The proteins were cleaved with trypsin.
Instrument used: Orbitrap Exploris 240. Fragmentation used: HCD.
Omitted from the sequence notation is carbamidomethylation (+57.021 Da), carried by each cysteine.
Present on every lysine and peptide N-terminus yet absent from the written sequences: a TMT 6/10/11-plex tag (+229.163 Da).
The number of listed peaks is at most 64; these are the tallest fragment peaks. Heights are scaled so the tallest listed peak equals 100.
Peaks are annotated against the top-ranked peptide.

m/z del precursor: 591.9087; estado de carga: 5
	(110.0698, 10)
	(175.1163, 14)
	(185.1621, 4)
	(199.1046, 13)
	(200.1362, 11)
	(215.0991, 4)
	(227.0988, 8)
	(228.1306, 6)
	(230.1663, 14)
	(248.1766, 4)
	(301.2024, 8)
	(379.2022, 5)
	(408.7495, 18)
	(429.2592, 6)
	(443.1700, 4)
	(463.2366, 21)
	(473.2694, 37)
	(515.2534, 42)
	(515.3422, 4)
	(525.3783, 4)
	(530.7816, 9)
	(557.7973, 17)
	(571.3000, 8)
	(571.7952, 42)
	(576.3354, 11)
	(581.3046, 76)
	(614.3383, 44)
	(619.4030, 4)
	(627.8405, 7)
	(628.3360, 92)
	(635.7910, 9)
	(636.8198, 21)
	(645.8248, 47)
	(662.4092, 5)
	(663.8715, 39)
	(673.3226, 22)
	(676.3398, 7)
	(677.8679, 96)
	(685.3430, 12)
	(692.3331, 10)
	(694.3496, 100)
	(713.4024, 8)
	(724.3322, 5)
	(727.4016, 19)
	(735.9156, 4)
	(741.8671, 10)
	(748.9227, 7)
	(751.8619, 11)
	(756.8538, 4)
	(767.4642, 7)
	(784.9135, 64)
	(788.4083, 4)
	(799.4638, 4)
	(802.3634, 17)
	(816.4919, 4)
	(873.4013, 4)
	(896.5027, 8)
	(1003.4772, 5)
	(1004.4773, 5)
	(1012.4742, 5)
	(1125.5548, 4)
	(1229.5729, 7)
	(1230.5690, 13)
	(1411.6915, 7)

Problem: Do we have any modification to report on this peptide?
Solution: No reportable modification.

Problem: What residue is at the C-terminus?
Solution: The residue is arginine (R).

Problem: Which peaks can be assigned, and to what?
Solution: 175.1163: y1, 816.4919: y4, 408.7495: y4^2, 473.2694: y5^2, 530.7816: y6^2, 581.3046: y7^2, 645.8248: y8^2, 694.3496: y9^2, 463.2366: y9^3, 751.8619: y10^2, 301.2024: b1, 429.2592: b2, 673.3226: b4, 802.3634: b5, 873.4013: b6, 515.2534: b7^2, 571.7952: b8^2, 628.3360: b9^2, 677.8679: b10^2, 727.4016: b11^2, 784.9135: b12^2, 515.3422: y2-NH3, 662.4092: y3-NH3, 799.4638: y4-NH3, 636.8198: y8-H2O^2, 685.3430: y9-H2O^2, 1012.4742: b7-NH3, 1125.5548: b8-NH3, 199.1046: internal PE-CO, 215.0991: internal VD, 227.0988: internal PE, 443.1700: internal DPET, 110.0698: Imm-H, 230.1663: tag ion

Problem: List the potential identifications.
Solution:
1. AQEDEARLLVVDPETDEHFKR [confident]

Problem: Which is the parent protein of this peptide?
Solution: Na(+)/H(+) exchange regulatory cofactor NHE-RF2 (Nherf2, Q9JHL1), residues 218 to 238.